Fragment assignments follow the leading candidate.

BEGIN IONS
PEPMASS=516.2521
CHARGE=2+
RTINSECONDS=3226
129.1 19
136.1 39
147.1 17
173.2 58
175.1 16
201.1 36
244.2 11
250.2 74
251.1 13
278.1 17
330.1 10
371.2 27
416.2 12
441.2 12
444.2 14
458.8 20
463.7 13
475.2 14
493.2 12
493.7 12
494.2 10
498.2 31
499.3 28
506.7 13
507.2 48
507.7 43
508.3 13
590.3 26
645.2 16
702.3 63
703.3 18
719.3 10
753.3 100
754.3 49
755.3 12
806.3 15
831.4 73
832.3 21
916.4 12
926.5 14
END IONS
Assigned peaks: y1 +R 175.1; y3 +PV 371.2; y6 +GGC(cam) 645.2; y7 +G 702.3; y8 +E 831.4; b2 +SL 201.1; b3 +E 330.1; b5 +GG 444.2; y9-H2O 926.5; a2 173.2; y8 2+ or a5 416.2; parent-H2O 2+ 507.2; y7 M+1 703.3; y8 M+1 832.3
Possible sequences:
1. SLEGGGC(cam)PVR	almost certain
Modifications: carbamidomethylation on C7
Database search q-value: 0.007
From protein: FH1/FH2 domain-containing protein 1 (Fhod1, Q6P9Q4)
Location: 370-379
Protein's organism: Mus musculus
Neutral mass: 1030.490 Da
Residues the ladder does not order: S1-L2, G6-C7, P8-V9

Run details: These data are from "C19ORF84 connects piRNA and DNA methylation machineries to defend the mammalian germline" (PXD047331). The origin of the sample is Mus musculus. Digestion was done with trypsin. Spectra from Orbitrap Fusion Lumos, fragmentation method HCD. Fragment m/z values are accurate only to about 0.5.